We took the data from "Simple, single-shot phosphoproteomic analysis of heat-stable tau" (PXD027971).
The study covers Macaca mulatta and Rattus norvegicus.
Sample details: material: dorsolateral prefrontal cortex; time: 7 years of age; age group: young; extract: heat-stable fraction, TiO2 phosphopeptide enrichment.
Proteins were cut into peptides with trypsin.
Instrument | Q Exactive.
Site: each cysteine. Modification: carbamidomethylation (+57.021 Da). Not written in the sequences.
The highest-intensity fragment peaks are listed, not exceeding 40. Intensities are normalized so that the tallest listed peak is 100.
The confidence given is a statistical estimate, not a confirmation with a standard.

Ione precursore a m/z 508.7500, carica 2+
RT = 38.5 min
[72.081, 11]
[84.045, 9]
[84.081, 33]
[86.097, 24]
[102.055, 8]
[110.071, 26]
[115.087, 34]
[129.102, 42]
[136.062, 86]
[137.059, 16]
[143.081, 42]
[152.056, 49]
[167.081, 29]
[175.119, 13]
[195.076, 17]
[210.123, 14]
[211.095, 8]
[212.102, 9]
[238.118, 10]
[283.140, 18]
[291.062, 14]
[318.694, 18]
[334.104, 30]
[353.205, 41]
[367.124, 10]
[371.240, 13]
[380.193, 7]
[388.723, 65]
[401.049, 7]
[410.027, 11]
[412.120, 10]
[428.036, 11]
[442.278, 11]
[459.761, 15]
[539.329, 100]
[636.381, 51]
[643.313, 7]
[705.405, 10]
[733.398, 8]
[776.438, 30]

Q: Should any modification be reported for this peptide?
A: Yes, the peptide bears phosphorylation on S4.

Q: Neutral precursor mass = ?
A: Computed: 1015.485 Da. Method: (m/z − 1.00728) × 2.

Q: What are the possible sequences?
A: AAAS[Phospho]PPAPVR
Est. probability: 99%
Could also be: n/a

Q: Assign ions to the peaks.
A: 539.329 y(5) | 388.723 y(8)-98^2 | 636.381 y(6) | 143.081 b(2) | 353.205 y(7)-98^2 | 115.087 a(2) | 776.438 y(8)-98 | 318.694 y(6)^2 | 283.140 b(4)-98 | 459.761 prec-98^2 | 371.240 y(3) | 175.119 y(1) | 442.278 y(4) | 72.081 V immonium | 705.405 y(7)-98 | 380.193 b(5)-98

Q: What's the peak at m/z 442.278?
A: Assignment for m/z 442.278: y(4), i.e. the last 4 residues (APVR), charge 1+.

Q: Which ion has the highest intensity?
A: mz=539.329; ion=y(5); description=the last 5 residues (PAPVR), charge 1+

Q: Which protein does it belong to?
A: Proline and serine rich coiled-coil 1 (PSRC1, F6SGE1, Macaca mulatta), residues 208 to 217.

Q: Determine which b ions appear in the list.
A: b2.